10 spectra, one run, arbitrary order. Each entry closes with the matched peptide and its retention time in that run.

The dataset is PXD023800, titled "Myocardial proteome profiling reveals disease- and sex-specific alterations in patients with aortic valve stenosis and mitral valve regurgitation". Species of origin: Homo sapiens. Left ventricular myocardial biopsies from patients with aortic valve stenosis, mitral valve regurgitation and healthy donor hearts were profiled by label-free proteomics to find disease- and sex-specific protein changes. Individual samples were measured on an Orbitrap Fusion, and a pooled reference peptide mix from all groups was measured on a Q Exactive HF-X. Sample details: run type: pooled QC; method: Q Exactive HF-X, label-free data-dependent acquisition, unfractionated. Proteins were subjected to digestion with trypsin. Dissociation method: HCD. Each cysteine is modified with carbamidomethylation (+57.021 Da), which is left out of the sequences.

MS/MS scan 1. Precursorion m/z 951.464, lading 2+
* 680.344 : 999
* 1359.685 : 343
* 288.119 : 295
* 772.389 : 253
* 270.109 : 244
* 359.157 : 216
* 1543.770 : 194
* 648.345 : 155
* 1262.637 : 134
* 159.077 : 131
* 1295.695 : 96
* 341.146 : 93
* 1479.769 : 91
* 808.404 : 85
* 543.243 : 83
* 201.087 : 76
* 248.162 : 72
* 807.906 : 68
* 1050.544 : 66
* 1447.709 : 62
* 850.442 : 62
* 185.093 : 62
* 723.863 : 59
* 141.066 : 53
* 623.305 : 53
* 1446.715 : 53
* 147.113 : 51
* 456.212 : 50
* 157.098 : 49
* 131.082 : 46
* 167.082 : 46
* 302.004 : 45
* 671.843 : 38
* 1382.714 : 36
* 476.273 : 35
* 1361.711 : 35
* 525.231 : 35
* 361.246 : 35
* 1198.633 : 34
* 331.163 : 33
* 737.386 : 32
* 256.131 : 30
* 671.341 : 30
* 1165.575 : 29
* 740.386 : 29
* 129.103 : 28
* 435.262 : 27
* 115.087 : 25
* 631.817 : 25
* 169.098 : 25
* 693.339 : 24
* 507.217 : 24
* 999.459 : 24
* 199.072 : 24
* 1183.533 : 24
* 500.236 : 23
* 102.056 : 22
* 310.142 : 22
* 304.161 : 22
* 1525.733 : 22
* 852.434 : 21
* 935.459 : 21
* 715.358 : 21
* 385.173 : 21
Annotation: 680.344 = y12^2+, 1359.685 = y12, 288.119 = b3, 772.389 = y14^2+, 270.109 = b3-H2O, 359.157 = b4, 1543.770 = y14, 648.345 = y12-CH4SO^2+, 1262.637 = y11, 159.077 = b2, 1295.695 = y12-CH4SO, 341.146 = b4-H2O, 1479.769 = y14-CH4SO, 808.404 = y15^2+ M+1, 543.243 = b6, 201.087 = int(EA), 248.162 = y2, 807.906 = y15^2+, 1050.544 = y9, 1447.709 = y13 M+1, 850.442 = y7, 185.093 = int(PS), 723.863 = y13^2+, 141.066 = b2-H2O, 623.305 = y5, 1446.715 = y13, 147.113 = y1, 456.212 = b5, 157.098 = int(PS-CO), 131.082 = a2, 167.082 = int(PS-H2O), 671.843 = y12-NH3^2+, 1382.714 = y13-CH4SO, 476.273 = y4, 525.231 = b6-H2O, 361.246 = y3, 1198.633 = y11-CH4SO, 331.163 = a4, 256.131 = int(APS), 671.341 = y12-H2O^2+, 1165.575 = y10, 740.386 = y14-CH4SO^2+, 129.103 = y1-H2O, 631.817 = y11^2+, 169.098 = int(AP), 102.056 = immonium E, 310.142 = int(PPD), 715.358 = y13-NH3^2+, 385.173 = int(SEAP)
Proposed peptide: ASEAPSPPDSLNIM[Oxidation]DITK, near certain, 99%
RT (min): 148.2

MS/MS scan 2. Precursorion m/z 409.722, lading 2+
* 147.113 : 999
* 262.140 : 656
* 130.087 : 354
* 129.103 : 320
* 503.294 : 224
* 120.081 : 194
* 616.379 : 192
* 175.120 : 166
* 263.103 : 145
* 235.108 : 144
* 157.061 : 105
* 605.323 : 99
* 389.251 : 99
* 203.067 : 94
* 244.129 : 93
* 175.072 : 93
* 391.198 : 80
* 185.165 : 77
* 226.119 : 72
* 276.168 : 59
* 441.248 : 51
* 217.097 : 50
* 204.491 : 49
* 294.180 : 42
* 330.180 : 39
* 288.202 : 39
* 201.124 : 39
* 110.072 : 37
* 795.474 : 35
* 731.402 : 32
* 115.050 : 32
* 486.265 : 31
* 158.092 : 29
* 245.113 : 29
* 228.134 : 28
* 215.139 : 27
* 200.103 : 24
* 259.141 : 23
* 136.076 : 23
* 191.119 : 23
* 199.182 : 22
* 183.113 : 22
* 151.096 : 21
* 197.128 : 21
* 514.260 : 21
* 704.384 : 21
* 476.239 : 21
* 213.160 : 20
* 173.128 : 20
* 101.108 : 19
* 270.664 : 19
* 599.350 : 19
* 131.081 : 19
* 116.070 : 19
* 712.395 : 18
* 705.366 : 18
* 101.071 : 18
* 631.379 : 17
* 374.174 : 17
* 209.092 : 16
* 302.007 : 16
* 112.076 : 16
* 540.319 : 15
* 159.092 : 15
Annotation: 503.294 = y4, 616.379 = y5, 175.120 = y1, 389.251 = y3, 203.067 = b2, 175.072 = a2, 276.168 = y2, 731.402 = y6, 486.265 = y4-NH3, 158.092 = y1-NH3, 259.141 = y2-NH3, 599.350 = y5-NH3
Proposed peptide: SDLNLTR, near certain, 99%
RT (min): 41.6

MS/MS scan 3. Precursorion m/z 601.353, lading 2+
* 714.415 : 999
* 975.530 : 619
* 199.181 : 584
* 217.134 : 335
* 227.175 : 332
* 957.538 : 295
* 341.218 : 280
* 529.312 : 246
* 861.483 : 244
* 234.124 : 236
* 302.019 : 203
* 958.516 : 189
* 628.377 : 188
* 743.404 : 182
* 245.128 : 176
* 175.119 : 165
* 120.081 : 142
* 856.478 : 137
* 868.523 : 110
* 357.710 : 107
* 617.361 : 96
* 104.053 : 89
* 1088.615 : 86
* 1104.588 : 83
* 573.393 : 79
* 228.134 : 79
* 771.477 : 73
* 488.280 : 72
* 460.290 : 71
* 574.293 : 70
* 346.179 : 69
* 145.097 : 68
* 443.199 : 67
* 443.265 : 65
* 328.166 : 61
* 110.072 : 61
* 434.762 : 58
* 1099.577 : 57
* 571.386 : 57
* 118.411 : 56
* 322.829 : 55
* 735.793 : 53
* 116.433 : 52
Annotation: 714.415 = y6, 975.530 = y8, 199.181 = a2, 217.134 = int(FP-CO), 227.175 = b2, 341.218 = b3, 861.483 = y7, 245.128 = int(FP), 175.119 = y1, 120.081 = immonium F, 357.710 = y6^2+, 617.361 = y5, 1088.615 = y9, 228.134 = int(LN), 346.179 = int(FPT), 328.166 = int(FPT-H2O)
Proposed peptide: LLNFPTIVER, near certain, 99%
RT (min): 163.8

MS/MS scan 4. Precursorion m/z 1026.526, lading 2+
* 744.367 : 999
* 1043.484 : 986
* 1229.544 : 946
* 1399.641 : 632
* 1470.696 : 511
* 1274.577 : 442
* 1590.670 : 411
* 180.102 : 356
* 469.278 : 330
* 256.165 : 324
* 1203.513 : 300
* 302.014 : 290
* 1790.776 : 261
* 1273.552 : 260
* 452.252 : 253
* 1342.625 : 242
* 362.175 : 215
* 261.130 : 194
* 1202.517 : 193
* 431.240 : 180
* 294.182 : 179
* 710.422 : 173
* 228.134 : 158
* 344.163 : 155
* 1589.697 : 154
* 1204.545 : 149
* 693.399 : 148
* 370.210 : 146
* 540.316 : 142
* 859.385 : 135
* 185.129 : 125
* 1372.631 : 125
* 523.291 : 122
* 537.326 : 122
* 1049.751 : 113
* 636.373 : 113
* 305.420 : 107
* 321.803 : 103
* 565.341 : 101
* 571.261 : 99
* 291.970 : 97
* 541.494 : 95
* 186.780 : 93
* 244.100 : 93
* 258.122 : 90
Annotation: 744.367 = y6, 1043.484 = y9, 1229.544 = y11, 1399.641 = y13, 1470.696 = y14, 469.278 = b5, 256.165 = b3, 452.252 = b5-NH3, 1342.625 = y12, 431.240 = y3, 294.182 = y2, 710.422 = b8, 228.134 = int(NL), 693.399 = b8-NH3, 859.385 = y7, 185.129 = b2, 636.373 = b7-NH3, 565.341 = b6-NH3
Proposed peptide: IAAVNLAGIGEPSDPSEHFK, near certain, 99%
RT (min): 147.0

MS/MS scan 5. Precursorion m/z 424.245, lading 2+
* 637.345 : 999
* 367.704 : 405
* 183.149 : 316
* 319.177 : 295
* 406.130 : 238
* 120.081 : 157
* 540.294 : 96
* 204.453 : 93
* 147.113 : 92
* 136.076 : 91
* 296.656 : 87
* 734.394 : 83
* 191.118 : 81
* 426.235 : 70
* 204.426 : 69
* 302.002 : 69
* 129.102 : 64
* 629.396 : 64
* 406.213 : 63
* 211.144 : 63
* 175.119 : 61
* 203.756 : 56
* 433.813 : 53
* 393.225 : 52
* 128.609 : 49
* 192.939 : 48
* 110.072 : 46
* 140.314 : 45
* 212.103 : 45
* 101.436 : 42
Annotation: 637.345 = y5, 367.704 = y6^2+, 183.149 = a2, 319.177 = y5^2+, 120.081 = immonium F, 540.294 = y4, 734.394 = y6, 211.144 = b2, 175.119 = y1, 393.225 = y3
Proposed peptide: LPPFFAR, near certain, 98%
RT (min): 119.7

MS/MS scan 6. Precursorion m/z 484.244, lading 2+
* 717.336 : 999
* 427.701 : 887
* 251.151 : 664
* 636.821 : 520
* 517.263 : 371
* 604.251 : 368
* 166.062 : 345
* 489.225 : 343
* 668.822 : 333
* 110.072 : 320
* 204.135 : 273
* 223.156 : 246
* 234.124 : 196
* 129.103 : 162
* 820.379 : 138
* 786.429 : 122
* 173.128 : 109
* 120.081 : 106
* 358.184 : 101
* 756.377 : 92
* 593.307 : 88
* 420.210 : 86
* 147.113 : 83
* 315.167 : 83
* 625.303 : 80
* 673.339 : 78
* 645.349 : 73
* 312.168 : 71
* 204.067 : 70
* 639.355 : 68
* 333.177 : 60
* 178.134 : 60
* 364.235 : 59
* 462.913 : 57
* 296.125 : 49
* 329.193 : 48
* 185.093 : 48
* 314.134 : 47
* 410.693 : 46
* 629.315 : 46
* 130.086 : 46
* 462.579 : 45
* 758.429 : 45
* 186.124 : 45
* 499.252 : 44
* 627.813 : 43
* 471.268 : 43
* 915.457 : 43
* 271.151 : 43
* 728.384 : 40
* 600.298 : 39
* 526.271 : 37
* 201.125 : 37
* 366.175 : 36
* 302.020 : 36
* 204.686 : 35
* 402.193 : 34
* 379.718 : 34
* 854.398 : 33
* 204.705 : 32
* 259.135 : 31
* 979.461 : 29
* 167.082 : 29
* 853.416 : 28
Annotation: 717.336 = y6, 427.701 = y7^2+, 251.151 = b2, 604.251 = y5, 489.225 = y4, 110.072 = immonium H, 223.156 = a2, 312.168 = y3-NH3, 364.235 = b3, 329.193 = y3, 366.175 = int(HLD), 854.398 = y7
Proposed peptide: IHLDCPGR, near certain, 99%
Likely also present: ISNRPAFM[Oxidation]PSEGK, charge 3, m/z 483.91; its peaks: 147.113 = y1, 201.125 = b2, 204.135 = y2, 315.167 = b3, 333.177 = y3, 420.210 = y4, 471.268 = b4, 517.263 = y5, 639.355 = b6, 786.429 = b7, 979.461 = y9
RT (min): 33.5

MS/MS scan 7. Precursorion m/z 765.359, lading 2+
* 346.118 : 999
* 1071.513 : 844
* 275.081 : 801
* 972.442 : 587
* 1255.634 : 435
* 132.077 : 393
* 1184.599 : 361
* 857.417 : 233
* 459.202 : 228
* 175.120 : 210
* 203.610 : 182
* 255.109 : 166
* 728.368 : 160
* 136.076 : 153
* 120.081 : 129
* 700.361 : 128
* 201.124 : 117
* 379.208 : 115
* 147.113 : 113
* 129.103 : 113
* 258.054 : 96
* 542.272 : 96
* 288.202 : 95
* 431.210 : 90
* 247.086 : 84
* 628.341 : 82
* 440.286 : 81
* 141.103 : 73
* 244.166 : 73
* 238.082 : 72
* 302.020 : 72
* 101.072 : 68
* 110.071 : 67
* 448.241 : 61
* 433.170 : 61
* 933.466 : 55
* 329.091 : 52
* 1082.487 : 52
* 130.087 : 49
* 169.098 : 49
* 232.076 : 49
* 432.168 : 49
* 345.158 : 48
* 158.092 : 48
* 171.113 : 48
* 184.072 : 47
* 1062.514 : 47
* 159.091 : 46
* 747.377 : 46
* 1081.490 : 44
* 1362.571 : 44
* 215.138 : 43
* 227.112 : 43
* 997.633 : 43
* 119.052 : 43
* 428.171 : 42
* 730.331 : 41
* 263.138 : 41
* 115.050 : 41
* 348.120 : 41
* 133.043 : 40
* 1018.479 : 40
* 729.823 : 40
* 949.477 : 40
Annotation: 346.118 = b3, 1071.513 = y9, 275.081 = b2, 972.442 = y8, 1255.634 = y11, 1184.599 = y10, 857.417 = y7, 459.202 = b4, 175.120 = y1, 728.368 = y6, 136.076 = immonium Y, 120.081 = immonium F, 379.208 = y3, 258.054 = b2-NH3, 542.272 = y4, 431.210 = a4, 247.086 = a2, 329.091 = b3-NH3, 232.076 = int(CA), 345.158 = int(CAI), 158.092 = y1-NH3, 263.138 = int(VY), 133.043 = immonium C(cam)
Proposed peptide: NCAIVDESVYGFR, near certain, 99%
RT (min): 138.6

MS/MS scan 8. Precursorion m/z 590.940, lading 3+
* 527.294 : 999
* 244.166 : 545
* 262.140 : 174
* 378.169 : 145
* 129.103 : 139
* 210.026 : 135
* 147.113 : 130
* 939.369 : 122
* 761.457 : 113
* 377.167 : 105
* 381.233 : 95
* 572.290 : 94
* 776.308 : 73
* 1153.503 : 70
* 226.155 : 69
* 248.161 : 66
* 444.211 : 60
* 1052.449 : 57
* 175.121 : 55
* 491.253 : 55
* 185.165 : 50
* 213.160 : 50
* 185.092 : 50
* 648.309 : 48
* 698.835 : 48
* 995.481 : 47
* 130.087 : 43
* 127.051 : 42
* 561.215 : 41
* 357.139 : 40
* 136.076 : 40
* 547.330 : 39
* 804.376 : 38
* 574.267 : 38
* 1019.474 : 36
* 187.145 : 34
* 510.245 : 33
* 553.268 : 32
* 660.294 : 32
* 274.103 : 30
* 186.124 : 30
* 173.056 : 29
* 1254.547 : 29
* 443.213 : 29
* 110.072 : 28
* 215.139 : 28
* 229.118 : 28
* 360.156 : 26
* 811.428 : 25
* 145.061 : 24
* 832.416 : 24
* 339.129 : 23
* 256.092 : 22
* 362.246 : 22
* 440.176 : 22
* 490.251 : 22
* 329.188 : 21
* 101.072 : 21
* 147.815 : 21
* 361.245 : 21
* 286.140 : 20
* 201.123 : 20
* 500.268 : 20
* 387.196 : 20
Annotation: 244.166 = y2, 129.103 = y1-H2O, 147.113 = y1, 226.155 = y2-H2O, 648.309 = y12^2+, 698.835 = y13^2+, 130.087 = y1-NH3, 357.139 = b4-H2O, 136.076 = immonium Y, 804.376 = y8, 1019.474 = y10, 553.268 = y5, 274.103 = b3, 173.056 = b2, 110.072 = immonium H, 145.061 = a2, 256.092 = b3-H2O, 101.072 = immonium Q
Proposed peptide: GDTTTLYSQGGHGHDPK, near certain, 99%
RT (min): 23.9

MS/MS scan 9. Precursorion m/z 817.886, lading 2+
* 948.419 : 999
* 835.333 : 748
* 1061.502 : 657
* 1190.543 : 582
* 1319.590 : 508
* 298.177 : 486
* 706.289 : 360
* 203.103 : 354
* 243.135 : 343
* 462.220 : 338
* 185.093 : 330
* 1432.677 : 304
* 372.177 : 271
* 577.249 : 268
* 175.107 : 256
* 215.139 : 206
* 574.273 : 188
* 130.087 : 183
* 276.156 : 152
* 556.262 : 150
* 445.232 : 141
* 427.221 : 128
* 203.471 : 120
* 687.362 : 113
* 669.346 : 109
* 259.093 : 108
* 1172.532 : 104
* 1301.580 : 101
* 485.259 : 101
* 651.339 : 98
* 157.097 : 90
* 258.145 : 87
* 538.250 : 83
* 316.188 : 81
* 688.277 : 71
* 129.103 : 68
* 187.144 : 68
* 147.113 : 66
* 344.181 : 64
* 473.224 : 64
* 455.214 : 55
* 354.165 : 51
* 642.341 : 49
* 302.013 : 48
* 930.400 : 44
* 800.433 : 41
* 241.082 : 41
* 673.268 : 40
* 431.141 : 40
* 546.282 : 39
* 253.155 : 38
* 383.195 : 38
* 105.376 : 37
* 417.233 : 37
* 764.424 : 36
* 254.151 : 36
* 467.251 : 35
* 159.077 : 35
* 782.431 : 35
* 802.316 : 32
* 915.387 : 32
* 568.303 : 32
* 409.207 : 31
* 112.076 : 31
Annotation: 948.419 = y8, 835.333 = y7, 1061.502 = y9, 1190.543 = y10, 1319.590 = y11, 298.177 = b3-H2O, 706.289 = y6, 203.103 = b2, 243.135 = int(LE), 462.220 = y4, 185.093 = b2-H2O, 1432.677 = y12, 372.177 = int(LEE), 577.249 = y5, 175.107 = a2, 215.139 = int(TL), 574.273 = b5, 130.087 = y1-NH3, 276.156 = y2, 556.262 = b5-H2O, 445.232 = b4, 427.221 = b4-H2O, 687.362 = b6, 669.346 = b6-H2O, 259.093 = int(EE), 1172.532 = y10-H2O, 1301.580 = y11-H2O, 485.259 = int(LEEL), 258.145 = y2-H2O, 316.188 = b3, 688.277 = y6-H2O, 129.103 = y1-H2O, 187.144 = int(TL-CO), 147.113 = y1, 344.181 = int(TLE), 473.224 = int(TLEE), 354.165 = int(LEE-H2O), 930.400 = y8-H2O, 800.433 = b7, 241.082 = int(EE-H2O), 431.141 = int(EEDG), 546.282 = a5, 417.233 = a4, 782.431 = b7-H2O
Proposed peptide: TTLEELLEEDGEEK, near certain, 99%
RT (min): 171.6

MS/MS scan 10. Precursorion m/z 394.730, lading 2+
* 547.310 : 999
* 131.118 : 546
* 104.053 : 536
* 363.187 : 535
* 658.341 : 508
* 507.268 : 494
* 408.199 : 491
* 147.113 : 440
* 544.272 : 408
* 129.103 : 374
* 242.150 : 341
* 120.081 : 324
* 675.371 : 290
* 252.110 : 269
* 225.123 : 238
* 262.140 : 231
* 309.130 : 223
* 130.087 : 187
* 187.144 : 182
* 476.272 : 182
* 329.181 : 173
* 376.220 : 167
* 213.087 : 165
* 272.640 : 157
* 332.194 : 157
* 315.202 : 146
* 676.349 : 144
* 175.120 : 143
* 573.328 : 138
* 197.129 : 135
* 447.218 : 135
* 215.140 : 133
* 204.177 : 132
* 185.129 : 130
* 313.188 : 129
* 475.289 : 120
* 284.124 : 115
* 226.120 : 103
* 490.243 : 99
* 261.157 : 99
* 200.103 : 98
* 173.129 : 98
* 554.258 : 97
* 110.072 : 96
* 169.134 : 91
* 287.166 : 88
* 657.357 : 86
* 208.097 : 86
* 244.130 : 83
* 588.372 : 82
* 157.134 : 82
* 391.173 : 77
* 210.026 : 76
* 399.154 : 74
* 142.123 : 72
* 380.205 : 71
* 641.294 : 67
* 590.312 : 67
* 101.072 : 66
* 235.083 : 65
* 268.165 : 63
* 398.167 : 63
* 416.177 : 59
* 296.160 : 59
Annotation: 547.310 = y5, 363.187 = y3, 658.341 = y6-NH3, 147.113 = y1, 129.103 = y1-H2O, 242.150 = b2, 675.371 = y6, 225.123 = b2-NH3, 262.140 = y2, 130.087 = y1-NH3, 476.272 = y4, 329.181 = y6-H2O^2+, 313.188 = b3, 657.357 = y6-H2O, 244.130 = y2-H2O, 101.072 = immonium Q, 296.160 = b3-NH3
Proposed peptide: LQAITDK, near certain, 99%
RT (min): 24.3